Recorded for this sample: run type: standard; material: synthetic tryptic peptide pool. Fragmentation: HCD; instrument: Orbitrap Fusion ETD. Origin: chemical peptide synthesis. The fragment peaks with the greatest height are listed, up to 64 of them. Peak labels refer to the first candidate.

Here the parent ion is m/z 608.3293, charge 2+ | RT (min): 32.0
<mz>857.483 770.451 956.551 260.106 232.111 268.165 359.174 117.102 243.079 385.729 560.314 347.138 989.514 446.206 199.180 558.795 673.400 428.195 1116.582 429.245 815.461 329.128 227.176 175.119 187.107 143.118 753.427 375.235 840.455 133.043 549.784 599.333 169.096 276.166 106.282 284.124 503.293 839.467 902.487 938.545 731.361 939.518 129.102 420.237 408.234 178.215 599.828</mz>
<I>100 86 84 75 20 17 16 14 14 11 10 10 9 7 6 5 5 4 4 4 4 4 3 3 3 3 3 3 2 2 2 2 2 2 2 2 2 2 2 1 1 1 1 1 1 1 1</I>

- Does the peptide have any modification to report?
  Yes, the peptide has carbamidomethylation on C2.

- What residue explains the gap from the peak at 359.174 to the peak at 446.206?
  The residue mass of serine (S) is 87.032, which matches the gap of 87.032.

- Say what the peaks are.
  y1 175.119
y2 276.166
y3 375.235
y4 503.293
y5 560.314
y6 673.400
y7 770.451
y7++ 385.729
y8 857.483
y8++ 429.245
y9 956.551
y10 1116.582
y10++ 558.795
b2 260.106
b3 359.174
b4 446.206
y7-NH3 753.427
y8-H2O 839.467
y8-NH3 840.455
y8-H2O++ 420.237
y9-H2O 938.545
y9-NH3 939.518
y10-H2O++ 549.784
b4-H2O 428.195
a2 232.111
internal-VS-H2O 169.096
internal-VS 187.107
internal-PLG 268.165
internal-C(+57.02)VS-H2O 329.128
internal-C(+57.02)VS 347.138
imm. C(cam) 133.043

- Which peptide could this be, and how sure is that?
  * VC(+57.02)VSPLGQVTR	99%

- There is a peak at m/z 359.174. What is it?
  The peak at m/z 359.174 belongs to b3, i.e. the first 3 residues (VCV), charge 1+.

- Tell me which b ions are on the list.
  b2, b3 and b4.